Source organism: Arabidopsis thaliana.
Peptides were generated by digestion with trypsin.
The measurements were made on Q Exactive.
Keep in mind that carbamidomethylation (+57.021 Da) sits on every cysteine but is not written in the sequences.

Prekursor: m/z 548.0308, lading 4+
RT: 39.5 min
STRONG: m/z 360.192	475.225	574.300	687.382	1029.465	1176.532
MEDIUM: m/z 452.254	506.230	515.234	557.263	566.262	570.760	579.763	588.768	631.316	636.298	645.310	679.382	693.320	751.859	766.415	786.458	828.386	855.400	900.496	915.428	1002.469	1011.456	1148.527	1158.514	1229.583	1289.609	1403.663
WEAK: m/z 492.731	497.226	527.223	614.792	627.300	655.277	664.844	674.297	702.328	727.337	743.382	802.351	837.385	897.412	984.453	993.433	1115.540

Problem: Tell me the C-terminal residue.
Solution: R, that is, arginine.

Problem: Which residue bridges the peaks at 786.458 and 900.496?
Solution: The residue matching the gap of 114.038 is asparagine (N), residue mass 114.043.

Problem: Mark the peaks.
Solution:
m/z 475.23: y4
m/z 574.30: y5
m/z 687.38: y6
m/z 786.46: y7
m/z 900.50: y8
m/z 727.34: b7
m/z 828.39: b8
m/z 915.43: b9
m/z 1029.47: b10
m/z 515.23: b10^2
m/z 1176.53: b11
m/z 588.77: b11^2
m/z 1289.61: b12
m/z 645.31: b12^2
m/z 1403.66: b13
m/z 702.33: b13^2
m/z 751.86: b14^2
m/z 557.26: y5-NH3
m/z 897.41: b9-H2O
m/z 1011.46: b10-H2O
m/z 506.23: b10-H2O^2
m/z 1158.51: b11-H2O
m/z 579.76: b11-H2O^2
m/z 636.30: b12-H2O^2
m/z 693.32: b13-H2O^2
m/z 1148.53: a11

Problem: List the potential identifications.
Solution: SSSLQSHTSNFLNVLVDANR
ID confidence: 0.99

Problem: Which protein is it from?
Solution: ATP synthase subunit delta, chloroplastic (ATPD, Q9SSS9), residues 112 to 131.

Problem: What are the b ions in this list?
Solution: b7, b8, b9, b10, b11, b12, b13 and b14.

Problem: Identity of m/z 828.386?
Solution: The annotation at m/z 828.386 is b8, which stands for the first 8 residues (SSSLQSHT), charge 1+.